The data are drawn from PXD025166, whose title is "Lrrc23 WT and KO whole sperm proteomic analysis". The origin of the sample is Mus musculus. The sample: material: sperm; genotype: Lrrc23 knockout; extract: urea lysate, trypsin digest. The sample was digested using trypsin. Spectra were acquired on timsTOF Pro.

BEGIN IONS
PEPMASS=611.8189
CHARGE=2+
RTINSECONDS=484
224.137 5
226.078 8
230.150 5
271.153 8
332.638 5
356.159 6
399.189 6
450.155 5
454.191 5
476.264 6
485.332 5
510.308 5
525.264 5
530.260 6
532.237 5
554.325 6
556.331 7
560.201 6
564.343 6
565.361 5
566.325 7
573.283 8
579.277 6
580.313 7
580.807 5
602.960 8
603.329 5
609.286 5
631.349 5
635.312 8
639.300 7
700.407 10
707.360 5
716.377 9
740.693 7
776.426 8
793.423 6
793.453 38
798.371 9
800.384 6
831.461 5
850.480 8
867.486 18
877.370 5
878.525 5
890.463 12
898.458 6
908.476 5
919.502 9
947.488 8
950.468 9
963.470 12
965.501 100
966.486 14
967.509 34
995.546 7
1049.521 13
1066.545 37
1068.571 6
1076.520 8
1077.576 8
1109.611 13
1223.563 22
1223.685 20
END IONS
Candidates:
  [Carbamidomethyl]-VTGDQTYLLR, 85%
Modified residues: carbamidomethylation on the N-terminus; Error: -9.9 ppm; Matched intensity: 36%; Cleavages seen: 5 of 9; From protein: LanC-like protein 2 (Lancl2, Q9JJK2); Residues: 119-128; Taxon: Mus musculus; Order taken from the database: Q5-T6, Y7-R10
Interpreted peaks: 230.15: a2, 525.26: y9-NH3++, 564.34: y4, 776.43: y6-NH3, 793.45: y6, 890.46: y7-H2O, 908.48: y7, 947.49: y8-H2O, 965.50: y8, 1049.52: y9-NH3, 1066.55: y9